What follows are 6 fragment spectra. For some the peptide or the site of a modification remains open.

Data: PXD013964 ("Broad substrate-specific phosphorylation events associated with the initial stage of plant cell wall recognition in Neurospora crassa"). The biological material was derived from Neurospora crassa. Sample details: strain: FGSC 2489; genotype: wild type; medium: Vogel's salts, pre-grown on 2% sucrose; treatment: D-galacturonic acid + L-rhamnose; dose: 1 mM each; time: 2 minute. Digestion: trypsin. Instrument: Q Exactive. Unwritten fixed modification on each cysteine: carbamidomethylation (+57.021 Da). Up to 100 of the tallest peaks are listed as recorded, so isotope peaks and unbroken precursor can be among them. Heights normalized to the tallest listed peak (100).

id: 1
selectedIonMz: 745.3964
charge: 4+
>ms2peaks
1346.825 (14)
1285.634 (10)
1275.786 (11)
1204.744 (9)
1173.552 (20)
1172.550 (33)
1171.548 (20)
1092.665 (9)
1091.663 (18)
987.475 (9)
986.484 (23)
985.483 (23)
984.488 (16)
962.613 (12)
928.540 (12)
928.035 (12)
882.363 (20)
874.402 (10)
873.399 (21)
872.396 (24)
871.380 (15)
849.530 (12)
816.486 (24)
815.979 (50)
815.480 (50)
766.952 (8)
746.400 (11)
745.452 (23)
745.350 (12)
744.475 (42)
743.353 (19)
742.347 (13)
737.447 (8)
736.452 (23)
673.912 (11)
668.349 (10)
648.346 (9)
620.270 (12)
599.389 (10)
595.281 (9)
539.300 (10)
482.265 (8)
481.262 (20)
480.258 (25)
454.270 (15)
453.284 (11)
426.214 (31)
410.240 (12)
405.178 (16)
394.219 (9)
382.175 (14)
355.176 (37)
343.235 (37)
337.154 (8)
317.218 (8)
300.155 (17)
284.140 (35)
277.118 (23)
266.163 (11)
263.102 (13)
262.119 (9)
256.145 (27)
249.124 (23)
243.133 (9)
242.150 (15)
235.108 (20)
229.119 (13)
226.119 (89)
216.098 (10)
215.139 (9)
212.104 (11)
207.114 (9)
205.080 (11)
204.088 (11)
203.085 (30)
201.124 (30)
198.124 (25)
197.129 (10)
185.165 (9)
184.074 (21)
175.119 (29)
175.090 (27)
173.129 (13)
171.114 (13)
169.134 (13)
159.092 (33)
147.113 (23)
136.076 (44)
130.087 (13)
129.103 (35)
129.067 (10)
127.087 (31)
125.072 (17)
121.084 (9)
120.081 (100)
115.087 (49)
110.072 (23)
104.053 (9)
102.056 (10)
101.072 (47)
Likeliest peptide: FEQTNFDLQPQPWAAIELIHKQPVK as its M+1 isotope (prob. 98%)
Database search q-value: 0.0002
Species: Neurospora crassa
Annotation:
101.07 imm Q
102.06 imm E
110.07 imm H
120.08 imm F
121.08 imm F+i
129.10 y1-H2O
130.09 y1-NH3
147.11 y1
159.09 imm W
249.12 a2
277.12 b2
343.24 y3
355.18 int(PWA)
394.22 int(HKQ)
405.18 b3
426.21 int(PWAA)
453.28 y4-H2O
454.27 y4-NH3
539.30 int(PWAAI)
599.39 y5
620.27 b5
673.91 y12^2
736.45 y6
766.95 y13^2
815.48 y14^2
815.98 y14^2+i
816.49 y14^2+2i
849.53 y7
882.36 b7
928.04 y16^2
928.54 y16^2+i
962.61 y8
1091.66 y9
1092.67 y9+i
1204.74 y10
1275.79 y11
1346.83 y12

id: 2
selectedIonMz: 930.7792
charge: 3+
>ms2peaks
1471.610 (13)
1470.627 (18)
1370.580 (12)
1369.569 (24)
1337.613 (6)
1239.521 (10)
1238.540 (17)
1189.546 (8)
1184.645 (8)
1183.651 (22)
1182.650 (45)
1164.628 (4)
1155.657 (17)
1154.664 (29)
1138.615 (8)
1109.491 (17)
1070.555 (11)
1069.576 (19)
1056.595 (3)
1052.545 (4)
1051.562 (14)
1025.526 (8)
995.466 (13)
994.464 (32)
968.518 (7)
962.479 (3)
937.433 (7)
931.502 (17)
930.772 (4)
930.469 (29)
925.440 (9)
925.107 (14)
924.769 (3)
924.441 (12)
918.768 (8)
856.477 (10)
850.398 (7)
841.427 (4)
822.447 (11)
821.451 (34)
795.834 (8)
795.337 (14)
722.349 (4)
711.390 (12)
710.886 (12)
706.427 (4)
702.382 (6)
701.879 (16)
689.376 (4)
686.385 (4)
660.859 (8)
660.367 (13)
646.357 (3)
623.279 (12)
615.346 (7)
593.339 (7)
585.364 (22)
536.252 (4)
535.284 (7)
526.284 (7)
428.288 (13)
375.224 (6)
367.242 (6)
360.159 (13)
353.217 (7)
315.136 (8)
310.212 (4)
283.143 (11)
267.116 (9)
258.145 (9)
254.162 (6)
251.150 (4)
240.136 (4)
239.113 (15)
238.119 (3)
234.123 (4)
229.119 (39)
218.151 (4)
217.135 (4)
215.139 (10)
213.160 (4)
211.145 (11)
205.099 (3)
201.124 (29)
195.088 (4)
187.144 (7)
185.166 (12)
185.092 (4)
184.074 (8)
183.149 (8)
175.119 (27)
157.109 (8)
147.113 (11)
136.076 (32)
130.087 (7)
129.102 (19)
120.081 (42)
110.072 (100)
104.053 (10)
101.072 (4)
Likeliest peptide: RPLPEIDFTIHTMEDGSQVSTMER as its M+1 isotope (prob. 99%)
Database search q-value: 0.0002
Annotation:
101.07 imm Q
104.05 imm M
110.07 imm H
120.08 imm F
157.11 y1-H2O
175.12 y1
183.15 int(PL-CO)
187.14 int(TI-CO)
201.12 int(ID-CO)
211.15 int(PL)
215.14 int(TI)
229.12 int(ID)
239.11 int(HT)
251.15 int(IH)
254.16 b2
367.24 b3
526.28 b9-H2O^2
535.28 b9^2
536.25 y4
593.34 b5
623.28 y5
660.37 b11^2
701.88 b12-H2O^2
702.38 b12-H2O^2+i
706.43 b6
710.89 b12^2
711.39 b12^2+i
722.35 y6
795.34 y14-H2O^2
795.83 y14-H2O^2+i
821.45 b7
822.45 b7+i
850.40 y7
924.44 parent-H2O^3
924.77 parent-H2O^3+i
937.43 y8
968.52 b8
994.46 y9
995.47 y9+i
1051.56 b9-H2O
1052.55 b9-NH3
1069.58 b9
1109.49 y10
1164.63 b10-H2O
1182.65 b10
1183.65 b10+i
1184.65 b10+2i
1238.54 y11
1369.57 y12
1370.58 y12+i
1470.63 y13

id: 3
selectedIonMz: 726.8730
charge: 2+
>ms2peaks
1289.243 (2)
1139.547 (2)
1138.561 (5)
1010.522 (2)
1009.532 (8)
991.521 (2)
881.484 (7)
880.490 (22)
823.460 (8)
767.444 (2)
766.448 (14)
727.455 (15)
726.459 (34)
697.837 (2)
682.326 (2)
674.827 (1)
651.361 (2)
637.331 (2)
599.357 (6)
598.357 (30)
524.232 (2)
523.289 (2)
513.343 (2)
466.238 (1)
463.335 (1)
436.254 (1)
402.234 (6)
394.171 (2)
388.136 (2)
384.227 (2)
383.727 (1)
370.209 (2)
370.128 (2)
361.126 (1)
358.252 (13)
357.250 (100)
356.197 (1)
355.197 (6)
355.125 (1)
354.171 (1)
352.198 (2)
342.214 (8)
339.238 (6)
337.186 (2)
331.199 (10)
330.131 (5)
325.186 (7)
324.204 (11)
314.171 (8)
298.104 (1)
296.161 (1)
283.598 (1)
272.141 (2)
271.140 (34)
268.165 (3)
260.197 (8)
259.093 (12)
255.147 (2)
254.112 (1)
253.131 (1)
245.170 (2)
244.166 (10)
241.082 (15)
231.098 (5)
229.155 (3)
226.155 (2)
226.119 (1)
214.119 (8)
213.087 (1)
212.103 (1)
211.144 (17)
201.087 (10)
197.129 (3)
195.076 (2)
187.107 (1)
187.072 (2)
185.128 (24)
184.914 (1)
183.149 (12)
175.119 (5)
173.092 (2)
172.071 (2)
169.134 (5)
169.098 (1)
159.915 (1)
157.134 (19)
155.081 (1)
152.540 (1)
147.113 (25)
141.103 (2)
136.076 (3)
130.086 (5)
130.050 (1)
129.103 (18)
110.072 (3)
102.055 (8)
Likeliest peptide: LAEEEGGPAPVASPK as its M+1 isotope (prob. 99%)
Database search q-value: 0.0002
Species: Neurospora crassa
Annotation:
102.06 imm E
129.10 y1-H2O
130.09 y1-NH3
147.11 y1
157.13 a2
185.13 b2
212.10 int(GGP)
226.12 int(GPA)
226.16 y2-H2O
244.17 y2
245.17 y2+i
268.17 int(APV)
296.16 b3-H2O
314.17 b3
330.13 int(AEE)
331.20 y3
355.20 int(PVAS)
356.20 int(PVAS)+i
370.13 int(EEE-H2O)
383.73 y8^2
384.23 y4-H2O
388.14 int(EEE)
402.23 y4
436.25 int(PAPVA)
523.29 int(PAPVAS)
598.36 y6
599.36 y6+i
766.45 y8
823.46 y9
880.49 y10
991.52 y11-H2O
1009.53 y11

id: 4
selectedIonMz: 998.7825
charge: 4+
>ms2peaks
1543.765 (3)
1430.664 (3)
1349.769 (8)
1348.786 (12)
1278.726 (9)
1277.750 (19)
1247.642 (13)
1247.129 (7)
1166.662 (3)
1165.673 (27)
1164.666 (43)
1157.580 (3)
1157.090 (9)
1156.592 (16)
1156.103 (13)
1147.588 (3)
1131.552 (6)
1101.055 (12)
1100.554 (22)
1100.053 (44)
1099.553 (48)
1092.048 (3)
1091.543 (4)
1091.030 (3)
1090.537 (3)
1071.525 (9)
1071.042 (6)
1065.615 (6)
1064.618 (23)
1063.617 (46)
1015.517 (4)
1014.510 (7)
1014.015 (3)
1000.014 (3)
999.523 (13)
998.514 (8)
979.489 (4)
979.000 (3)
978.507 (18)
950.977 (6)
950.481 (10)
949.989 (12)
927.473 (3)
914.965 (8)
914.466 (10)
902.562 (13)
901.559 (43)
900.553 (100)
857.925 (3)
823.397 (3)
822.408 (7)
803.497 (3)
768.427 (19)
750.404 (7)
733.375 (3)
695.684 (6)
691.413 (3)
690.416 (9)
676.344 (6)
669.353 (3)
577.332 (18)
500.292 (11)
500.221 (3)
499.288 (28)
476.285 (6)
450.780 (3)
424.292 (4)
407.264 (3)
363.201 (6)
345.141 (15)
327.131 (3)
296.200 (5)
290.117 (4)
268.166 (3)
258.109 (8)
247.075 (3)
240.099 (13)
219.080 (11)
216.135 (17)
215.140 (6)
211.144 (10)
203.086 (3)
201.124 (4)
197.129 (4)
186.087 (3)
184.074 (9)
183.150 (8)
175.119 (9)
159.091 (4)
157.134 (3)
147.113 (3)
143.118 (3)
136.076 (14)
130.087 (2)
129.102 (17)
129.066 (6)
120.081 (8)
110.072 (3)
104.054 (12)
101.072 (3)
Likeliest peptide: no confident match

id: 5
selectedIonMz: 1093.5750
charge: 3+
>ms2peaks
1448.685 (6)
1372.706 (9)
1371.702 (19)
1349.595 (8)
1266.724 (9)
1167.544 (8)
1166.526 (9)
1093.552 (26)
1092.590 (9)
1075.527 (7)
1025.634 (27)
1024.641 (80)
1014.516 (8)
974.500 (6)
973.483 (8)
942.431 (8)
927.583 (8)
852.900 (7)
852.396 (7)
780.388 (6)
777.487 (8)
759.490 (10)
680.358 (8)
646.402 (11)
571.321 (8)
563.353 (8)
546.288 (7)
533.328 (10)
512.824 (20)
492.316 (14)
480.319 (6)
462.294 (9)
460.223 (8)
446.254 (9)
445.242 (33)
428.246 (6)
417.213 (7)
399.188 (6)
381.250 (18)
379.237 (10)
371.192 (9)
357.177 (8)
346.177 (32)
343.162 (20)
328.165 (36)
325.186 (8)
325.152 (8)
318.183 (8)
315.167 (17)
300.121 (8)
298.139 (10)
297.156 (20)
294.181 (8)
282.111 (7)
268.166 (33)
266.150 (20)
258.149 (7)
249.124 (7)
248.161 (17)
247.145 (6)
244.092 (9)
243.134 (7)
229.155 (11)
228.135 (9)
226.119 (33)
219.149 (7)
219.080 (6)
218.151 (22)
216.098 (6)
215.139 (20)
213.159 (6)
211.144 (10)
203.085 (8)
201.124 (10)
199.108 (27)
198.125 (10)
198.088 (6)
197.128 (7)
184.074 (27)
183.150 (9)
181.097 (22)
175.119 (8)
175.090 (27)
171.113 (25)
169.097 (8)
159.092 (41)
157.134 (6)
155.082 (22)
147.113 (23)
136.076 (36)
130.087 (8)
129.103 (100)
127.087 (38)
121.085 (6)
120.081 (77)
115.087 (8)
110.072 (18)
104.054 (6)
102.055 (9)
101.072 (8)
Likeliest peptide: AMPTFVIFKN(deam)GDKADEFVGANPPALLATITK as its M+1 isotope (prob. 80%) or AMPTFVIFKNGDKADEFVGANPPALLATITK as its M+2 isotope (prob. 5%) or AMPTFVIFKNGDKADEFVGAN(deam)PPALLATITK as its M+1 isotope (prob. 5%)
The 1 Da shift has two readings: isotope or deamidation.
Species: Neurospora crassa
Annotation, assuming the first:
102.06 imm E
104.05 imm M
120.08 imm F
121.09 imm F+i
129.10 y1-H2O
130.09 y1-NH3
147.11 y1
175.09 a2
203.09 b2
228.14 int(VGA)
248.16 y2
266.15 int(PPA)
315.17 int(DKA)
328.17 int(PTF-H2O)
346.18 int(PTF)
445.24 int(PTFV)
462.29 y4
492.32 int(PPALL)
512.82 y10^2
533.33 y5
563.35 int(PPALLA)
646.40 y6
759.49 y7
927.58 y9
1024.64 y10
1167.54 b22-NH3^2
1266.72 y13

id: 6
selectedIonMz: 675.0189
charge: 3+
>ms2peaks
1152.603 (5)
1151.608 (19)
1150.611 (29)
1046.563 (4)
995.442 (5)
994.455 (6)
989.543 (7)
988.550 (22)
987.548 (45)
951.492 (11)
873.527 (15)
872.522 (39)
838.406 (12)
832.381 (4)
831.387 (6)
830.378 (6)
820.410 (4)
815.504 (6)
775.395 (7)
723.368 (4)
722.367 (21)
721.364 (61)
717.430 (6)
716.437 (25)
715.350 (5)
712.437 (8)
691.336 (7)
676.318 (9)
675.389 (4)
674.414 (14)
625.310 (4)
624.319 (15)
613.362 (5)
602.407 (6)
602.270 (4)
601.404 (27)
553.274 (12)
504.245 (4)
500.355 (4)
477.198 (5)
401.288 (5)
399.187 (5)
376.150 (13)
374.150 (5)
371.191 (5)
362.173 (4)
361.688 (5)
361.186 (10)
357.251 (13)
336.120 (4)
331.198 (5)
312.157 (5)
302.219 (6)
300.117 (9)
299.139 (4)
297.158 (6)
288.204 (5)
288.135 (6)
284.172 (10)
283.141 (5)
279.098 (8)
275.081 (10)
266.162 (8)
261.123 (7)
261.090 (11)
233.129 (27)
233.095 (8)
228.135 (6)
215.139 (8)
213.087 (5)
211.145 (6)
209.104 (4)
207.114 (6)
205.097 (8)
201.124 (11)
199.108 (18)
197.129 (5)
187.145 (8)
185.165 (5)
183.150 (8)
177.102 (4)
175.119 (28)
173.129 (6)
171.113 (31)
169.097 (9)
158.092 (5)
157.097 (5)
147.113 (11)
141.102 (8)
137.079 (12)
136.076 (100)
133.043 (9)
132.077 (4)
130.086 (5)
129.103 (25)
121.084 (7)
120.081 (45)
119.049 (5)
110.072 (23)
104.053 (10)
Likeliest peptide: GKGLVETDISMAVPAGTYGR as its M+1 isotope (prob. 60%)
Annotation:
104.05 imm M
136.08 imm Y
137.08 imm Y+i
158.09 y1-NH3
169.10 b2-NH3
175.12 y1
361.19 y7^2
361.69 y7^2+i
553.27 y5
721.36 y7
722.37 y7+i
723.37 y7+2i